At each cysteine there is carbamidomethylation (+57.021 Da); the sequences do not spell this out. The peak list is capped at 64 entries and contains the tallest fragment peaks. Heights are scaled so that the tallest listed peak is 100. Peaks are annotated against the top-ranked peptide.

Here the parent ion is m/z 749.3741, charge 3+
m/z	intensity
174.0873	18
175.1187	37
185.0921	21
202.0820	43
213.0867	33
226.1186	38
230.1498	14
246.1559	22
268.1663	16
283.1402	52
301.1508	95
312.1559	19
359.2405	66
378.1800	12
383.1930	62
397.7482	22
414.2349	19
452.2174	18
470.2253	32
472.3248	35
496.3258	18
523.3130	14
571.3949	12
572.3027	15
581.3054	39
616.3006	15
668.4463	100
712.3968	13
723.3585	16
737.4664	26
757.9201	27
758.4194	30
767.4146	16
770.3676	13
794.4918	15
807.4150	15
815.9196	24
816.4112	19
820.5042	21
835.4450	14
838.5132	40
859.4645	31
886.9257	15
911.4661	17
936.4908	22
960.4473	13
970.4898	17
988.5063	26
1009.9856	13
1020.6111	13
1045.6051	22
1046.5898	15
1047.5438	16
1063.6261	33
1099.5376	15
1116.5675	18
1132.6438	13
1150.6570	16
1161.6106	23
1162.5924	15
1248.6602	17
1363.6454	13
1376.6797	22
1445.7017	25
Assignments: y1 175.1187 | y2 246.1559 | y3 359.2405 | y4 472.3248 | y5 571.3949 | y6 668.4463 | y7 835.4450 | y8 936.4908 | y10 1161.6106 | y10(2+) 581.3054 | y15(2+) 815.9196 | b2 202.0820 | b3 301.1508 | b4 414.2349 | b8 770.3676 | y7-H3PO4 737.4664 | y8-H3PO4 838.5132 | y10-H3PO4 1063.6261 | y10-H2O(2+) 572.3027 | y11-H3PO4 1150.6570 | b3-H2O 283.1402 | a2 174.0873 | internal-SP 185.0921 | internal-DP 213.0867 | internal-PQ 226.1186 | internal-PGL 268.1663 | internal-DPGL 383.1930 | internal-PGLDS 470.2253
Suggested sequence: NSVLSDPGLDSPQTS[Phospho]PVILAR
Estimated confidence: 0.99
PTMs: phosphorylation on S15
Monoisotopic mass: 2245.0991 Da
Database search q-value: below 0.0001
Taxon: Mus musculus
Measured neutral mass: 2245.100 Da
Order not shown by the fragments: N1-S2, S5-D6, P7-G8, L9-S11, P12-Q13

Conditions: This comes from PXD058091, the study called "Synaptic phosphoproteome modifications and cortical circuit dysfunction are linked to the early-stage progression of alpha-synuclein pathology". The biological material was derived from Mus musculus. Conditions of this sample: strain: C57; material: sensorimotor cortex homogenate; treatment: alpha-synuclein preformed fibrils; time: 3 months post-injection; extract: phosphopeptide enrichment (PolyMAC). The enzyme used for digestion was trypsin. Spectra from Orbitrap Fusion Lumos, fragmentation method HCD.